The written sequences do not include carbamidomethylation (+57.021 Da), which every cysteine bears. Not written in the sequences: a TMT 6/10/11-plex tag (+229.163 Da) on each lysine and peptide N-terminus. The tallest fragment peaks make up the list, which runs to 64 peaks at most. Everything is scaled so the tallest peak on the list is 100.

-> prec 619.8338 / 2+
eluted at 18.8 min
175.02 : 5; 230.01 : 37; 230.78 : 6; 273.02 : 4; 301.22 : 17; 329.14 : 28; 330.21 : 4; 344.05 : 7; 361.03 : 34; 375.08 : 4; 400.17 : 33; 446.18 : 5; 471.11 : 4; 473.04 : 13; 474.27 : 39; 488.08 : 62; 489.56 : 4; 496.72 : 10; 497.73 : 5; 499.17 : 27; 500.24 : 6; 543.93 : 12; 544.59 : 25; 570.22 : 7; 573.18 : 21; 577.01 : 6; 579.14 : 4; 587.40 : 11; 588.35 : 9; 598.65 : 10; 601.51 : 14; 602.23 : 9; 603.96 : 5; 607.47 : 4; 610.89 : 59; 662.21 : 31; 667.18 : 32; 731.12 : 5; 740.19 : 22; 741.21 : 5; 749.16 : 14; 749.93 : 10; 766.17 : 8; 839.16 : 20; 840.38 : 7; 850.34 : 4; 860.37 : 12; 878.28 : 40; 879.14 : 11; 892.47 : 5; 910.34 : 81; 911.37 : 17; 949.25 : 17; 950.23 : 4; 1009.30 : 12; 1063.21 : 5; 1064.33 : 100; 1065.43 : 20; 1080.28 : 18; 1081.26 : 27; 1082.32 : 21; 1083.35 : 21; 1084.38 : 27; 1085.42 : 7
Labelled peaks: 175.02 [y1+] | 273.02 [y2-NH3+] | 301.22 [a1+] | 329.14 [b1+] | 344.05 [y3-NH3+] | 361.03 [y3+] | 400.17 [b2+] | 471.11 [a3+] | 473.04 [y4-NH3+] | 499.17 [b3+] | 500.24 [b3+ isotope] | 577.01 [y5+] | 610.89 [p-H2O++] | 662.21 [b4+] | 740.19 [y6+] | 741.21 [y6+ isotope] | 749.16 [b5+] | 839.16 [y7+] | 850.34 [a6+] | 860.37 [b6-H2O+] | 878.28 [b6+] | 879.14 [b6+ isotope] | 910.34 [y8+] | 911.37 [y8+ isotope] | 949.25 [b7+] | 950.23 [b7+ isotope] | 1064.33 [b8+] | 1065.43 [b8+ isotope]
Proposed sequence: VAVYSEADR
Match probability: 99%
Elemental formula: C51[13C]4H88N13[15N]O18
Monoisotopic mass: 1237.6506 Da
Precursor error: +2.0 ppm
Share of listed intensity explained: 56%
Backbone bonds with an ion: 8 of 8
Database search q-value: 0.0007
Taxon: Homo sapiens
Specificity: one end was not made by the enzyme

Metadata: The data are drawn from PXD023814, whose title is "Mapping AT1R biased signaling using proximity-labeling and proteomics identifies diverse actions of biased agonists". Organism: Homo sapiens. Conditions of this sample: material: cells (streptavidin-enriched proximity-labeled proteins); genotype: doxycycline-inducible AT1R-APEX overexpression; extract: biotin-streptavidin enrichment; method: TMT multiplexed labeling, Orbitrap. Proteolytic enzyme: trypsin. The peptide ions were fragmented by CID. Fragment tolerance: 0.5 m/z.